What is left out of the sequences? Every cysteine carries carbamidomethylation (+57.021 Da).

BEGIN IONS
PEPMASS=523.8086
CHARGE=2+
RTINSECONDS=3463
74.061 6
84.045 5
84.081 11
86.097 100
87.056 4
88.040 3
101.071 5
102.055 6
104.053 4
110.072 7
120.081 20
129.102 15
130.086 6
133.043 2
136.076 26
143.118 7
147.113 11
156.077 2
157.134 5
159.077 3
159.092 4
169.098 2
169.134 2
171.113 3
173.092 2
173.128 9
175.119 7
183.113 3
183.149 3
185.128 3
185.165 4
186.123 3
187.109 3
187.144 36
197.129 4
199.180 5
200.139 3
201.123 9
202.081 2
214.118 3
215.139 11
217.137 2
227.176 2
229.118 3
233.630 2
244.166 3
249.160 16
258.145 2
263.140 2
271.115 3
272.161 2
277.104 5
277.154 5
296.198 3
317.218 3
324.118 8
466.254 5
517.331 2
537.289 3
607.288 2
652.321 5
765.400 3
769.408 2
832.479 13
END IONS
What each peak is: a1 74.061; imm. E-H2O 84.045; imm. K-NH3 84.081; imm. L/I 86.097; imm. E 102.055; y1-H2O 129.102; y1-NH3 130.086; IG-CO internal 143.118; y1 147.113; VS-H2O internal 169.098; IG internal 171.113; LS-CO internal 173.128; LS-H2O internal 183.113; VS internal 187.109; a2 187.144; b2-H2O 197.129; LS internal 201.123; b2 215.139; EV internal 229.118; SIG internal 258.145; y3 317.218; y5 517.331; b8-H2O 769.408; y8 832.479
Top candidate: TLSEVSIGLK 0.90
Modifications: none; Molecular formula: C46H83N11O16; Monoisotopic mass: 1045.6019 Da; Mass error: +0.7 ppm; Bonds covered: 4 of 9; Protein's organism: Giardia intestinalis

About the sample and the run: The biological material was derived from Giardia lamblia ATCC 50803. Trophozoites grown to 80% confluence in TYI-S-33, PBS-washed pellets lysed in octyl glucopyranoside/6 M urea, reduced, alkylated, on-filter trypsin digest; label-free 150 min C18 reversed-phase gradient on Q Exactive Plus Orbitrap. Sample details: material: trophozoite cells; medium: TYI-S-33; strain: WB-C6; genotype: parental, metronidazole sensitive. Proteins were cut into peptides with trypsin. Instrument: Q Exactive Plus; fragmentation: HCD.